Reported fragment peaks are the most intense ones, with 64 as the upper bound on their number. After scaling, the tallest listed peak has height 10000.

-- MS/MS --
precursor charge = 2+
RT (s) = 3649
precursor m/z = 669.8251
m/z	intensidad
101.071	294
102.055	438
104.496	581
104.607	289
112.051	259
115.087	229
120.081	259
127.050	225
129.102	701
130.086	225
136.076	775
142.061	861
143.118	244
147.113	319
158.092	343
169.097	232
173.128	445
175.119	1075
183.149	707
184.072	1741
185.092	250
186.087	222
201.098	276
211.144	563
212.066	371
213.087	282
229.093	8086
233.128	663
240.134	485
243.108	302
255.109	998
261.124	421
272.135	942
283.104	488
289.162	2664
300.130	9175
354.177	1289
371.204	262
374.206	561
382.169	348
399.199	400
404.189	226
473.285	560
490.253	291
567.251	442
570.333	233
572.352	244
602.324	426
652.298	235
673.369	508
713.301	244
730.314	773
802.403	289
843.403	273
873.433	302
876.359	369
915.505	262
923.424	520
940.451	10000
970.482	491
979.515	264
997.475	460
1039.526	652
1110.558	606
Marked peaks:
* 175.119 = y1
* 289.162 = y2
* 404.189 = y3
* 567.251 = y4
* 730.314 = y5
* 843.403 = y6
* 940.451 = y7
* 1039.526 = y8
* 1110.558 = y9
* 229.093 = b2
* 300.130 = b3
* 399.199 = b4
* 158.092 = y1-NH3
* 923.424 = y7-NH3
* 212.066 = b2-NH3
* 283.104 = b3-NH3
* 382.169 = b4-NH3
* 201.098 = a2
* 272.135 = a3
* 371.204 = a4
* 183.149 = int PL-CO
* 186.087 = int NA
* 211.144 = int PL
* 374.206 = int PLY
* 652.298 = int PLYYD
* 136.076 = Imm-Y
First choice: [+57.0215]-GNAVPLYYDNR
Confidence: more likely than not, 70%
Could also be: anything else (less likely, 30%)
Measured neutral mass: 1337.636 Da

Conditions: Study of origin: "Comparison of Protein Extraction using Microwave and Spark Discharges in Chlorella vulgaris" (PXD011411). The biological material was derived from Chlorella vulgaris. Sample conditions: material: whole cells; treatment: spark discharge; extract: pellet; time: directly processed. Cleaved with trypsin. Fragment spectra were generated by HCD and measured on Q Exactive.